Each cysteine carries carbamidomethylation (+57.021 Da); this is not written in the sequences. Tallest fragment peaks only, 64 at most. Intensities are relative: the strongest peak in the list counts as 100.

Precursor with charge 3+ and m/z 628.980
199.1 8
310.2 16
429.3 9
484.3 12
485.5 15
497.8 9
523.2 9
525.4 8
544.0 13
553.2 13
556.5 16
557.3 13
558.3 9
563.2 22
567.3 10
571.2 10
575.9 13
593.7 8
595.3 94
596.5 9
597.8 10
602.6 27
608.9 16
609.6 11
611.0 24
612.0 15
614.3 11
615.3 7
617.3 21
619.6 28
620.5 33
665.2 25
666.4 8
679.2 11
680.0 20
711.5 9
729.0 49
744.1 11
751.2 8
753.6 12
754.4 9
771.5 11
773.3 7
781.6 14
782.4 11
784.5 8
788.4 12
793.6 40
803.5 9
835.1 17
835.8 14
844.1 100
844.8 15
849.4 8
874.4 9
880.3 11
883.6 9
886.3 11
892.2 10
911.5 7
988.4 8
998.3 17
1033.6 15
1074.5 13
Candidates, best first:
* TPTEVNSYLSKPEEYK - 99%
PTMs: none
Chemical formula: C84H129N19O30
Bonds covered: 8 of 15
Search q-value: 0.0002
Stretches of unproven order: N6-L9, S10-K11, P12-E14, Y15-K16
Matched peaks:
199.1  b2
310.2  y2
429.3  b4
563.2  y14+++
595.3  y15+++
611.0  b11++
665.2  y5
666.4  y5 iso1
679.2  y11++
729.0  y12++
788.4  b14++
793.6  y13++
844.1  y14++
880.3  y7
892.2  b8 or y15++

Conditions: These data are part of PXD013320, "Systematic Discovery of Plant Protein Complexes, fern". The sample under study is from Ceratopteris richardii. Experimental condition: run type: fraction series; material: frond extract; extract: native extract, size exclusion chromatography. The protease used was trypsin. Mass spectrometer: Orbitrap Fusion. MS2 resolution: low (0.5 m/z tolerance).